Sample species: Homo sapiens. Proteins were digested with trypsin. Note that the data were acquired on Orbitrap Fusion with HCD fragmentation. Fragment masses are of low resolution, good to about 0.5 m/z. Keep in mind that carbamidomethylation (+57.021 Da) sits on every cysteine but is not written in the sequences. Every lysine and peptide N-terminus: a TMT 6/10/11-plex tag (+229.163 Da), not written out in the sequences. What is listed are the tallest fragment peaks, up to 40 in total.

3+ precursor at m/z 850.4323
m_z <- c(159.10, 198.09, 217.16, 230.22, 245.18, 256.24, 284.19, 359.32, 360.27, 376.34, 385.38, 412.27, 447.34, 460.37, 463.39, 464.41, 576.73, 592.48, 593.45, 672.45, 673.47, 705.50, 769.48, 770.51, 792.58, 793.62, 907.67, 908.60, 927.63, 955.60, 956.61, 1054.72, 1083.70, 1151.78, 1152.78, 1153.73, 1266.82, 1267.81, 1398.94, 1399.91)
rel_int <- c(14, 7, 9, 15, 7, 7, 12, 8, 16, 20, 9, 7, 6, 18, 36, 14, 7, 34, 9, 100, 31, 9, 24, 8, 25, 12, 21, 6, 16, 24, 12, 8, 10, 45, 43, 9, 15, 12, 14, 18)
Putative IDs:
  ETPDPWQSLDPFDSLESK (99%)
Elemental formula: C109[13C]8H175N23[15N]2O38; Calculated monoisotopic mass: 2548.2739 Da; Mass error: +0.5 ppm; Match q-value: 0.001; Taxon: Homo sapiens; Precursor neutral mass: 2548.275 Da
Peaks accounted for: 159.10 (imm. W), 376.34 (y1), 385.38 (b5++), 460.37 (b2), 463.39 (y2), 464.41 (y2 13C), 576.73 (y8++), 592.48 (y3), 593.45 (y3 13C), 672.45 (b4), 673.47 (b4 13C), 705.50 (y4), 769.48 (b5), 770.51 (b5 13C), 792.58 (y5), 793.62 (y5 13C), 907.67 (y6), 908.60 (y6 13C), 927.63 (a6), 955.60 (b6), 956.61 (b6 13C), 1054.72 (y7), 1083.70 (b7), 1151.78 (y8), 1266.82 (y9), 1267.81 (y9 13C), 1398.94 (b10)